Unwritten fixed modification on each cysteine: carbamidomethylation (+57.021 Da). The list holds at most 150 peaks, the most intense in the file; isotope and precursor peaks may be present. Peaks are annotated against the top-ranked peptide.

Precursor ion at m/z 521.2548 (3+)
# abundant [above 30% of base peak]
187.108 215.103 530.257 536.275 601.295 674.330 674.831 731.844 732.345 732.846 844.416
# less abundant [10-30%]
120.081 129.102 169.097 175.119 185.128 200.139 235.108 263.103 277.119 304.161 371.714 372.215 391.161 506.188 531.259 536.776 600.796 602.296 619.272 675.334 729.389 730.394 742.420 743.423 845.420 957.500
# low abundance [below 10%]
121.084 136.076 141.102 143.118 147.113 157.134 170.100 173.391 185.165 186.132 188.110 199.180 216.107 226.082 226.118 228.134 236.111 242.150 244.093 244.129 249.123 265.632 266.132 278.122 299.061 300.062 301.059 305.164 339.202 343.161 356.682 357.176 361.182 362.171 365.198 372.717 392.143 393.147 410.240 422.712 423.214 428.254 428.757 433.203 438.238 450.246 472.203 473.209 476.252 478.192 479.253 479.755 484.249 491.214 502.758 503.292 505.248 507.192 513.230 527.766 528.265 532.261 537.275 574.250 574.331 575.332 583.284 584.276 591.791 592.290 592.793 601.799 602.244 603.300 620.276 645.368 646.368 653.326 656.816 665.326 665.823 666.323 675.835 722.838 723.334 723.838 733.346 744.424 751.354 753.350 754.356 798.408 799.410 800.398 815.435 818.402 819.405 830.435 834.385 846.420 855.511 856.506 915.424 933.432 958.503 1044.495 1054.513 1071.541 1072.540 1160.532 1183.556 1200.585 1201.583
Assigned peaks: 120.081 imm. F | 121.084 imm. F isotope | 141.102 int(AP-CO) | 169.097 int(AP) | 170.100 int(AP) isotope | 175.119 y1 | 187.108 a2 | 188.110 a2 isotope | 200.139 int(KA) | 215.103 b2 | 216.107 b2 isotope | 226.082 int(EN-H2O) | 228.134 int(NI) | 235.108 int(DF-CO) | 236.111 int(DF-CO) isotope | 244.093 int(EN) | 244.129 int(DK) | 249.123 int(FE-CO) | 263.103 int(DF) | 265.632 y4++ | 266.132 y4++ isotope | 277.119 int(FE) | 278.122 int(FE) isotope | 304.161 y2 | 305.164 y2 isotope | 343.161 int(NID) | 356.682 y6-NH3++ | 357.176 int(ENI) | 362.171 b3 | 365.198 y6++ | 391.161 int(FEN) | 392.143 int(DFE) | 393.147 int(DFE) isotope | 422.712 y7++ | 423.214 y7++ isotope | 433.203 y3 | 472.203 int(ENID) | 479.253 y8++ | 479.755 y8++ isotope | 491.214 b4 | 506.188 int(DFEN) | 507.192 int(DFEN) isotope | 513.230 y4-NH3 | 527.766 y9-NH3++ | 528.265 y9-NH3++ isotope | 530.257 y4 | 531.259 y4 isotope | 532.261 y4 2nd isotope | 536.275 y9++ | 536.776 y9++ isotope | 537.275 y9++ 2nd isotope | 583.284 y5-H2O | 591.791 y10-H2O++ | 592.290 y10-H2O++ isotope | 592.793 y10-H2O++ 2nd isotope | 600.796 y10++ | 601.295 y5 | 602.296 y5 isotope | 603.300 y5 2nd isotope | 665.326 y11-H2O++ | 665.823 y11-H2O++ isotope | 674.330 y11++ | 674.831 y11++ isotope | 675.334 y11++ 2nd isotope | 675.835 y11++ 3rd isotope | 722.838 y12-H2O++ | 723.334 y12-H2O++ isotope | 723.838 y12-H2O++ 2nd isotope | 729.389 y6 | 730.394 y6 isotope | 731.844 y12++ | 732.345 y12++ isotope | 732.846 y12++ 2nd isotope | 733.346 y12++ 3rd isotope | 844.416 y7 | 845.420 y7 isotope | 846.420 y7 2nd isotope | 957.500 y8 | 958.503 y8 isotope | 1054.513 y9-NH3 | 1071.541 y9 | 1072.540 y9 isotope | 1183.556 y10-NH3 | 1200.585 y10 | 1201.583 y10 isotope
Peptide candidates:
1. VDFENIDKAPEER - 99%
Elemental formula: C67H104N18O25
Theoretical neutral mass: 1560.7420 Da
Backbone bonds with an ion: 12 of 12
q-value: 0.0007
Neutral mass: 1560.743 Da

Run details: Sample conditions: organism: human gut microbiota; material: fecal microbes (stool). Protease used: trypsin. Peptides were fragmented with HCD and the spectra were recorded on Orbitrap Fusion.